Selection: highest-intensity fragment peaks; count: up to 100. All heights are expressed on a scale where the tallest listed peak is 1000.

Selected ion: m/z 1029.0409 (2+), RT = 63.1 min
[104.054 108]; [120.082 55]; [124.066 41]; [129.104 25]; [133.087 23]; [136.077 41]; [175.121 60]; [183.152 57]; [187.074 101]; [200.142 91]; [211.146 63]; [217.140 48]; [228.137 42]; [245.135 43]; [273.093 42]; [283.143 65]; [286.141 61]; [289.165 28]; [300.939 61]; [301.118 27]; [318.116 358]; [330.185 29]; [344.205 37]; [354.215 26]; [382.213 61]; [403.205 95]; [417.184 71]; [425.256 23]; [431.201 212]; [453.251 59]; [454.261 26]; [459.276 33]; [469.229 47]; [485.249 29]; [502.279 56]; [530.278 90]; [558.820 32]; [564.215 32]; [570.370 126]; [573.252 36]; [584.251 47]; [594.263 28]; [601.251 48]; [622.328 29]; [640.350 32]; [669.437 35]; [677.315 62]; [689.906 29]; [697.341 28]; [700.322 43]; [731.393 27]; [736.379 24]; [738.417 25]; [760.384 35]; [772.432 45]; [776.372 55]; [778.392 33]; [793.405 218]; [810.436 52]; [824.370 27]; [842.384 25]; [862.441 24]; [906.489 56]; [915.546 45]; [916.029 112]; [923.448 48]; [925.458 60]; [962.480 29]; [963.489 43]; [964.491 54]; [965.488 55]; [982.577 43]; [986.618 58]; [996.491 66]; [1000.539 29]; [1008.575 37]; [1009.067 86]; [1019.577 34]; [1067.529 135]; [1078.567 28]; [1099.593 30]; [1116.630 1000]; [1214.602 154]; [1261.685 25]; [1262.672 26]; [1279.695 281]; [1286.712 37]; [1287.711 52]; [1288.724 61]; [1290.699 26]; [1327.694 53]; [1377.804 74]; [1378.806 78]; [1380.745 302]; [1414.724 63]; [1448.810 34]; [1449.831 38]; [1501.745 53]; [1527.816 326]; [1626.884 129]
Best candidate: GEMIVFTYPLIGNYGINR, confident, 99%
Elemental formula: C95H145N23O26S; Explained intensity: 56%; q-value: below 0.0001; Observed mass: 2056.067 Da; Stretches of unproven order: N13-Y14, G15-I16
Assigned peaks:
175.121 → y1
289.165 → y2
459.276 → y4
736.379 → y6
793.405 → y7
906.489 → y8
1019.577 → y9
1116.630 → y10
558.820 → y10²⁺
1279.695 → y11
640.350 → y11²⁺
1380.745 → y12
1527.816 → y13
1626.884 → y14
1000.539 → y17²⁺
187.074 → b2
318.116 → b3
431.201 → b4
778.392 → b7
776.372 → y7-NH3
1099.593 → y10-NH3
1262.672 → y11-NH3
760.384 → b7-H2O
923.448 → b8-H2O
403.205 → a4
183.152 → internal PL-CO
200.142 → internal IN-CO
211.146 → internal PL
217.140 → internal MI-CO
228.137 → internal IN
245.135 → internal MI
344.205 → internal MIV
104.054 → imm M
120.082 → imm F
136.077 → imm Y
Likely also present: GAAGGDESSLFAADLLDMYR (2+, m/z 1029.99): y3 469.229, y5 697.341, y7 925.458, y8 996.491, y9 1067.529, y10 1214.602, y11 1327.694, y12 1414.724, y13 1501.745

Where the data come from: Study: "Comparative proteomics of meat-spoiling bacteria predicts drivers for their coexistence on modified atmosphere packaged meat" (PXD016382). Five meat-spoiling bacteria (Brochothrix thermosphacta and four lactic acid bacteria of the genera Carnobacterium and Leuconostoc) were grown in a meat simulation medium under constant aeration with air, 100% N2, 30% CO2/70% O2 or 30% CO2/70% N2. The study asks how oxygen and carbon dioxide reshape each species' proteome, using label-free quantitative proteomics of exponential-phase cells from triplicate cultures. The sample: material: bacterial cells; medium: meat simulation medium; time: exponential growth phase. Proteins were proteolysed with trypsin. MS/MS on Q Exactive HF-X, fragmentation by HCD.